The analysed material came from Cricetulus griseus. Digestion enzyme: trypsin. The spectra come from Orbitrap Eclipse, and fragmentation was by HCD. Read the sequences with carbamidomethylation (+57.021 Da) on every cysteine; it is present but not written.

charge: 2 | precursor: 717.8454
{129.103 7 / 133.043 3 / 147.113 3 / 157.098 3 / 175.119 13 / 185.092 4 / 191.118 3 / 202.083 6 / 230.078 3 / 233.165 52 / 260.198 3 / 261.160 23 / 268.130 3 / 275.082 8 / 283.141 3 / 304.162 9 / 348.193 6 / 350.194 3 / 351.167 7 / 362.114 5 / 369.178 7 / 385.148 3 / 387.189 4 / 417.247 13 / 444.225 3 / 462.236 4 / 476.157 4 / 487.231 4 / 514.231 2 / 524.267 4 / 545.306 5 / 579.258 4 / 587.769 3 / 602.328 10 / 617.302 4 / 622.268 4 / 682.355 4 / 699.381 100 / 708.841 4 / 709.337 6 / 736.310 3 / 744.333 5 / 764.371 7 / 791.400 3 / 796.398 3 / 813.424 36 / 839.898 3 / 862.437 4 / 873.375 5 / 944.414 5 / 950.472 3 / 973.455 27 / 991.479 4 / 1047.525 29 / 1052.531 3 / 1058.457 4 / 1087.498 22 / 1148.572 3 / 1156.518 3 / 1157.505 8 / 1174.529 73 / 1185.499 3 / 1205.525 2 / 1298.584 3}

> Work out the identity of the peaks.
y1 at 175.12; y2 at 304.16; y3 at 417.25; y4 at 545.31; y5 at 602.33; y6 at 699.38; y6++ at 350.19; y7 at 813.42; y8 at 973.46; y8++ at 487.23; y9 at 1087.50; y10 at 1174.53; y10++ at 587.77; b2 at 261.16; b3 at 348.19; b4 at 462.24; b5 at 622.27; b6 at 736.31; y6-NH3 at 682.36; y7-NH3 at 796.40; y10-H2O at 1156.52; y10-NH3 at 1157.51; y10-NH3++ at 579.26; b4-H2O at 444.23; a2 at 233.17; p-H2O++ at 708.84; p-NH3++ at 709.34; int. SN at 202.08; int. NC at 275.08; int. PGQ at 283.14; int. SNC at 362.11; int. SNCN at 476.16; imm C(cam) at 133.04

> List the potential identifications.
- FLSNCNPGQLER: 0.99

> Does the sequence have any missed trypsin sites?
None.

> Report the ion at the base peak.
At m/z 699.381: y6, corresponding to the last 6 residues (PGQLER), charge 1+.